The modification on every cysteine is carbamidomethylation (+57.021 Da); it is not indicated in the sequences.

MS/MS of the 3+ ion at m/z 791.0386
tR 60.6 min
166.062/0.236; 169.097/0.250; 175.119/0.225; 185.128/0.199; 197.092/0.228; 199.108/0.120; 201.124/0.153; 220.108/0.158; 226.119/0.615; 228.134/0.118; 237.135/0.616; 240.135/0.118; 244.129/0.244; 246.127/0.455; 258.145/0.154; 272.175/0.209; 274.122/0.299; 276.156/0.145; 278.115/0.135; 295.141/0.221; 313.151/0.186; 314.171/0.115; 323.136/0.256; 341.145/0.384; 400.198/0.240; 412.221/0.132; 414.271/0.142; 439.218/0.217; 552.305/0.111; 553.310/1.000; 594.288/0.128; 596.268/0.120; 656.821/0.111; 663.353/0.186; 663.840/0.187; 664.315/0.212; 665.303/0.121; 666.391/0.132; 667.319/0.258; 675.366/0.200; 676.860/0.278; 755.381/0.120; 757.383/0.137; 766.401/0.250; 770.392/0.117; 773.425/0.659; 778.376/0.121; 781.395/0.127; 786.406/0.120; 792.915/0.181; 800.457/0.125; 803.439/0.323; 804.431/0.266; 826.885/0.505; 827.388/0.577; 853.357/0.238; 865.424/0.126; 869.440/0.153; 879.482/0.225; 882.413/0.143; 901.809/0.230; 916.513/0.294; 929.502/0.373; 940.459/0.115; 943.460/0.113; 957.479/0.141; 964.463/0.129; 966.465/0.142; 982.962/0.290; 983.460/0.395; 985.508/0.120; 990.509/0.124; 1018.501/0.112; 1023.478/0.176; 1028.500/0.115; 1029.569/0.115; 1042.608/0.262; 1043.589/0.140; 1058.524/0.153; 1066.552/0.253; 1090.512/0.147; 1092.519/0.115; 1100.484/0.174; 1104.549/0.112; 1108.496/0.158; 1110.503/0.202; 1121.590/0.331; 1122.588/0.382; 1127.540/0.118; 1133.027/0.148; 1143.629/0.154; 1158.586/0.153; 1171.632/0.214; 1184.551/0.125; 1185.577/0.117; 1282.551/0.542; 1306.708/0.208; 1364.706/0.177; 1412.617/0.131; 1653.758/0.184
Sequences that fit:
1. GSVYPSQPAGDCWYHIPSPPR (confidence 90%)
Calculated mass: 2370.0852 Da; Precursor error: +3.7 ppm; Explained intensity: 23%; Bond coverage: 9 of 20; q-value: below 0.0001
Peaks accounted for:
m/z 553.310: y5
m/z 226.119: b3-H2O
m/z 827.388: y14++ isotope
m/z 826.885: y14++
m/z 983.460: y17++ isotope
m/z 803.439: y7
m/z 982.962: y17++
m/z 244.129: b3
m/z 853.357: b15++
m/z 175.119: y1
m/z 272.175: y2
m/z 882.413: y15-NH3++
m/z 666.391: y6
m/z 656.821: y10++

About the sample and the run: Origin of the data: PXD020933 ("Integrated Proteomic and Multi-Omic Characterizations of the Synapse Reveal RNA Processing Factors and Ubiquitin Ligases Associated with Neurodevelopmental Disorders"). The study covers Homo sapiens and Mus musculus. Conditions of this sample: strain: hiPSC-derived induced neurons; material: induced neurons; time: 3 weeks; extract: postsynaptic density fraction. Proteins were proteolysed with trypsin. Fragmentation by HCD; spectra measured on Q Exactive.